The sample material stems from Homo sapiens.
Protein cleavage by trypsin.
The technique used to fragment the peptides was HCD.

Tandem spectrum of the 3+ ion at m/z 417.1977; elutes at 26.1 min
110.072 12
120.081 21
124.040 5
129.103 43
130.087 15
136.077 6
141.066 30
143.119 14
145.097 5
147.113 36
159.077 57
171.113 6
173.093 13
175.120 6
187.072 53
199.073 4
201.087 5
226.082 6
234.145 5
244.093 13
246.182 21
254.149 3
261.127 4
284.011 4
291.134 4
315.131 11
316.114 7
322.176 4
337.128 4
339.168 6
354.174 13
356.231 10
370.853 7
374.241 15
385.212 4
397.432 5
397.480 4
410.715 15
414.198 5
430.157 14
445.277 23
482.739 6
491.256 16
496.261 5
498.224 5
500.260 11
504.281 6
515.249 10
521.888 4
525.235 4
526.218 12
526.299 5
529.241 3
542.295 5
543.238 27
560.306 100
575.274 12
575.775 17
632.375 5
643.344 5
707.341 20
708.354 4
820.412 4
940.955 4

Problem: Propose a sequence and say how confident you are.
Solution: GEENLM[Oxidation]DAQVK
Estimated confidence: 0.99

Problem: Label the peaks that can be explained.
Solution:
mz,ion
129.103,y1-H2O+
130.087,y1-NH3+
147.113,y1+
159.077,a2+
187.072,b2+
226.082,internal-EN-H2O
244.093,internal-EN
246.182,y2+
261.127,internal-LM[Oxidation]
315.131,internal-DAQ
316.114,b3+
322.176,y6-CH4SO++
354.174,y6++
356.231,y3-H2O+
374.241,y3+
410.715,y7++
414.198,internal-DAQV
430.157,b4+
445.277,y4+
515.249,a5+
525.235,b5-H2O+
526.218,b5-NH3+
542.295,y5-H2O+
543.238,b5+
560.306,y5+
643.344,y6-CH4SO+
707.341,y6+

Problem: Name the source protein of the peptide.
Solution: T-complex protein 1 subunit theta (CCT8, P50990), residues 271 to 281.